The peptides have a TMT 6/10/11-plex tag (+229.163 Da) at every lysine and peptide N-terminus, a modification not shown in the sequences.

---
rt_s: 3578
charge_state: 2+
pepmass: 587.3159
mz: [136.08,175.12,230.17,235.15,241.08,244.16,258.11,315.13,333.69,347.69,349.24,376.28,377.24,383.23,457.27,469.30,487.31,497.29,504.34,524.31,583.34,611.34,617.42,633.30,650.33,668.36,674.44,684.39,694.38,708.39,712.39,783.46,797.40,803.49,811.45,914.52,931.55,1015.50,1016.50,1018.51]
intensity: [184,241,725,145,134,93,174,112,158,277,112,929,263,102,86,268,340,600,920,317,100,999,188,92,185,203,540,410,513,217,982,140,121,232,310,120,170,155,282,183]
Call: FFPSYQR
Estimated probability: 0.90
Alternative assignments: nothing close
PTMs: only the fixed ones
Molecular formula: C54[13C]4H81N12[15N]O13
Calculated mass: 1172.6181 Da
Backbone bonds with an ion: 4 of 6
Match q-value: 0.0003
Protein match: Trans-1,2-dihydrobenzene-1,2-diol dehydrogenase (Dmel\CG3609, Q9VQB4)
Labelled peaks:
230.17  intact tag
524.31  b2
377.24  b1
175.12  y1
708.39  b4
650.33  y5
136.08  imm(Y)
797.40  y6
349.24  a1
633.30  y5-NH3

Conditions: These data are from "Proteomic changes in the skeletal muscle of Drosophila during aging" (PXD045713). The biological material was derived from Drosophila melanogaster. The sample: run type: fraction series; strain: w1118; material: thorax (skeletal muscle), male; mixed conditions: age 1 week and 8 weeks; fraction: 13. The protease here was trypsin. Fragmentation: HCD; instrument: Orbitrap Fusion.